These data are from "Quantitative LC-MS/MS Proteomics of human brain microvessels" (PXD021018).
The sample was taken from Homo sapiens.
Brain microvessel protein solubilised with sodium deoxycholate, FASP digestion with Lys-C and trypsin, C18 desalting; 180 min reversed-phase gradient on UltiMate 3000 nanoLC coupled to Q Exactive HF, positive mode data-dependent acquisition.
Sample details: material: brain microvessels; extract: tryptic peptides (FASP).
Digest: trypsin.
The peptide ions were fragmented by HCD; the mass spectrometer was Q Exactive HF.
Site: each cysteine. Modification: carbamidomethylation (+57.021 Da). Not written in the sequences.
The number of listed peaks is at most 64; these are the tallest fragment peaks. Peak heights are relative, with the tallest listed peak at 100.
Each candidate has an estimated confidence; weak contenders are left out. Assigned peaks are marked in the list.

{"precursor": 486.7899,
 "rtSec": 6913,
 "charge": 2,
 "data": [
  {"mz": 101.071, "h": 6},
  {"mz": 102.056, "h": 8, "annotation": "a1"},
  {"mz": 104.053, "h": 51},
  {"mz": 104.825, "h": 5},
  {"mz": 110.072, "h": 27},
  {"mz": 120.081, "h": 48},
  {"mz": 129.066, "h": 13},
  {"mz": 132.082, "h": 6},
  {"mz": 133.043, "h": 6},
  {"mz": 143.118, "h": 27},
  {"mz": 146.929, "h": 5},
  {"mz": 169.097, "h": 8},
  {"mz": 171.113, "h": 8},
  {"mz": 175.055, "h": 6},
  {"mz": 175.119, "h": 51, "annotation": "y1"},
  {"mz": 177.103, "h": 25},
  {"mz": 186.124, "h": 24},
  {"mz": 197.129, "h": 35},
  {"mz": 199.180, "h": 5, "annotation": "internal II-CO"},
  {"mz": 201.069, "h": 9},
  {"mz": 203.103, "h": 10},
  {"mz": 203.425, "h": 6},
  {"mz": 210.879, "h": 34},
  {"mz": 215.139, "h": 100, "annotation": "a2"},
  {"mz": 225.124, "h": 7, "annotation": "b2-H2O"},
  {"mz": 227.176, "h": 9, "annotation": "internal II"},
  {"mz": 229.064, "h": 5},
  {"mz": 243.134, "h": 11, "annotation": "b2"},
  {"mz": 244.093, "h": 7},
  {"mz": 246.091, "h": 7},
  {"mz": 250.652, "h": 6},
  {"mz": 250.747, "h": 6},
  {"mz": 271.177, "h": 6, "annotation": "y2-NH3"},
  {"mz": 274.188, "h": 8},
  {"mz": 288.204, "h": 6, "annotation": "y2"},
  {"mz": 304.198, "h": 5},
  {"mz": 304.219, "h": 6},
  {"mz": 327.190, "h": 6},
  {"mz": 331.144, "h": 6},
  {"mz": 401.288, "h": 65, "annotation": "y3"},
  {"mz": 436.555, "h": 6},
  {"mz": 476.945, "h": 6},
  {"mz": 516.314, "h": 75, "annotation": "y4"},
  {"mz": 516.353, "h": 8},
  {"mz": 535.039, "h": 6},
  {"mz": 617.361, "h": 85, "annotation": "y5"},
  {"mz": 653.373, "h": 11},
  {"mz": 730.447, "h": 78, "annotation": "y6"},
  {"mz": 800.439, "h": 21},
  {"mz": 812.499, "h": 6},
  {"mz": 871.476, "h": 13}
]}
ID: EIITDLLR (99%)
Mods: none
Molecular formula: C43H77N11O14
Calculated monoisotopic mass: 971.5651 Da
Precursor error: +0.1 ppm
Intensity explained: 50%
Protein match: Far upstream element-binding protein 1 (FUBP1, Q96AE4)
Protein positions: 337-344
Organism: Homo sapiens
Neutral mass: 971.565 Da
Termini: one end was not made by the enzyme